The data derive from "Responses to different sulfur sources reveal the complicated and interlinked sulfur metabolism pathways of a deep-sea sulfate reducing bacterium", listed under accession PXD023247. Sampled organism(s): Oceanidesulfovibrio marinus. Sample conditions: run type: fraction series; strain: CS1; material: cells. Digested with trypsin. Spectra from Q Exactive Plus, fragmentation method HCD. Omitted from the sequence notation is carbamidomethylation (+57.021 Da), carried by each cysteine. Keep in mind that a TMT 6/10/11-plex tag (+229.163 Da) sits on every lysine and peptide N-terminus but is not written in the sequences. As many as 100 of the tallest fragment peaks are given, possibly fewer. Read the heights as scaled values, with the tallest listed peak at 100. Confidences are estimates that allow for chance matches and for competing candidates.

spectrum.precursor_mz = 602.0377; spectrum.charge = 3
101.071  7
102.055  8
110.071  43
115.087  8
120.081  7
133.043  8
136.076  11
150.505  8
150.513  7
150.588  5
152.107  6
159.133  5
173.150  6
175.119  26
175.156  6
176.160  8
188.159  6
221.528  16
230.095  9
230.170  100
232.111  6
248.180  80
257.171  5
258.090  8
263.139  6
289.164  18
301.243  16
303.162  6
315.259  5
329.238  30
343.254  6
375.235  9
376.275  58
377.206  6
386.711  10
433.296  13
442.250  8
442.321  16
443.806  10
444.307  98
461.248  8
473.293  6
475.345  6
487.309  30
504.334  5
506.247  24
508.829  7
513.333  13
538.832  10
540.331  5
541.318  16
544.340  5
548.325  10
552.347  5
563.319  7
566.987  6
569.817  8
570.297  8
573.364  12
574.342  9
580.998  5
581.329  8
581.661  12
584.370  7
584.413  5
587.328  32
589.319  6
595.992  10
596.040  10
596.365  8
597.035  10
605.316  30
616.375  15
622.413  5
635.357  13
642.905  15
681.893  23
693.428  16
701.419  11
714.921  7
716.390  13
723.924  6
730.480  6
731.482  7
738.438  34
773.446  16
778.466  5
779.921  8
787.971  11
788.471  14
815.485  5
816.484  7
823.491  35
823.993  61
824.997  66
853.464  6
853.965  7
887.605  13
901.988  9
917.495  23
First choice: VLMQSEPGKK
Conf.: confident
Chemical formula: C72[13C]12H145N16[15N]3O21S; Calculated mass: 1803.0897 Da; Precursor mass error: +0.9 ppm; Bond coverage: 7 of 9; From protein: OmpH family outer membrane protein (DQK91_20255, A0A6P1ZAS1); Residues: 33-42; Taxon: Oceanidesulfovibrio marinus; Peptide ends: one end was not made by the enzyme; Stretches of unproven order: P7-K9
Identified fragments:
101.071,imm. Q
102.055,imm. E
230.170,cleaved tag
301.243,a1
329.238,b1
376.275,y1
442.321,b2
444.307,y4(2+)
508.829,y5(2+)
552.347,y6(2+)
573.364,b3
596.040,precursor-18(3+)
596.365,precursor-17(3+)
616.375,y7(2+)
681.893,y8(2+)
701.419,b4
714.921,b9(2+)
738.438,y9(2+)
887.605,y4
917.495,b6